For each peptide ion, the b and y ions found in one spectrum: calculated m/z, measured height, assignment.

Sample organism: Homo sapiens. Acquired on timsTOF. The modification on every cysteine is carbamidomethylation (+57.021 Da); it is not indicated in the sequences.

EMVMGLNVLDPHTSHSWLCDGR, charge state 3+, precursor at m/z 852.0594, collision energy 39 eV
232.140:21.4 "y2"
261.090:42.4 "b2"
347.167:31.1 "y3"
360.159:29.8 "b3"
491.199:24.8 "b4"
548.221:20.6 "b5"
620.282:24.8 "y5"
661.305:15.1 "b6"
678.299:21.4 "y11^2"
726.826:36.1 "y12^2"
775.348:32.3 "b7"
784.339:37.4 "y13^2"
840.881:22.3 "y14^2"
874.416:29.8 "b8"
890.415:49.2 "y15^2"
893.393:28.1 "y7"
947.437:41.2 "y16^2"
1003.979:39.5 "y17^2"
1024.490:42.0 "b18^2"
1030.452:28.6 "y8"
1032.489:100.0 "y18^2"
1098.010:59.7 "y19^2"
1117.484:7.6 "y9"
1147.544:15.1 "y20^2"
1218.532:30.2 "y10"

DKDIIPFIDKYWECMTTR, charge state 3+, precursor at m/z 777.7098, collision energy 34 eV
244.129:50.0 "b2"
359.156:60.0 "b3"
472.240:72.5 "b4"
508.255:43.3 "y4"
573.739:46.7 "y8^2"
585.324:69.2 "b5"
637.786:63.3 "y9^2"
797.328:65.8 "y6"
873.903:100.0 "y13^2"
930.445:48.3 "y14^2"
942.529:22.5 "b8"
983.407:49.2 "y7"
986.987:42.5 "y15^2"
1044.500:55.8 "y16^2"
1057.556:44.2 "b9"
1146.471:39.2 "y8"
1185.651:40.0 "b10"
1502.677:24.2 "y11"

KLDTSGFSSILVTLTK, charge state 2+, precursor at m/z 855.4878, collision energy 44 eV
248.160:86.1 "y2"
361.245:37.6 "y3"
462.292:100.0 "y4"
561.361:62.4 "y5"
602.314:64.4 "b6"
749.383:39.6 "b7"
787.529:22.8 "y7"
1462.815:68.3 "b14"

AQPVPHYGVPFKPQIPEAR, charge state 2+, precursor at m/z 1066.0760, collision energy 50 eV
396.224:87.6 "b4"
630.336:50.4 "b6"
793.399:19.5 "b7"
810.447:19.5 "y7"
938.542:31.9 "y8"
949.489:100.0 "b9"
1182.663:28.3 "y10"

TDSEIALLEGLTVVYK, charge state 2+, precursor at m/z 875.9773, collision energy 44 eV
304.114:30.5 "b3"
310.176:44.7 "y2"
409.245:43.4 "y3"
433.157:100.0 "b4"
508.313:36.3 "y4"
546.241:95.6 "b5"
609.361:37.6 "y5"
617.278:46.0 "b6"
722.445:19.5 "y6"
730.362:73.9 "b7"
779.466:24.8 "y7"
843.446:20.8 "b8"
908.509:69.9 "y8"
972.488:32.3 "b9"
1021.593:54.4 "y9"
1029.510:42.0 "b10"
1134.677:61.1 "y10"
1205.714:15.0 "y11"
1318.798:4.4 "y12"

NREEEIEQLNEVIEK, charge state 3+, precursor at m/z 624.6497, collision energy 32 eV
276.155:40.7 "y2"
488.308:50.9 "y4"
617.350:25.9 "y5"
658.279:48.1 "b5"
672.356:55.6 "y11^2"
731.393:34.3 "y6"
771.363:21.3 "b6"
844.477:21.3 "y7"
900.406:100.0 "b7"
972.536:38.0 "y8"
1028.464:27.8 "b8"
1101.579:57.4 "y9"

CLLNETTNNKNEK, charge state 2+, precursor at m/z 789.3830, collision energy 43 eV
274.122:54.5 "b2"
387.206:78.4 "b3"
390.198:47.8 "y3"
501.249:15.7 "b4"
518.293:63.4 "y4"
630.292:38.8 "b5"
632.336:48.5 "y5"
746.379:36.6 "y6"
847.427:38.8 "y7"
948.474:100.0 "y8"
1060.473:33.6 "b9"
1077.517:44.0 "y9"
1191.560:58.2 "y10"
1304.644:9.0 "y11"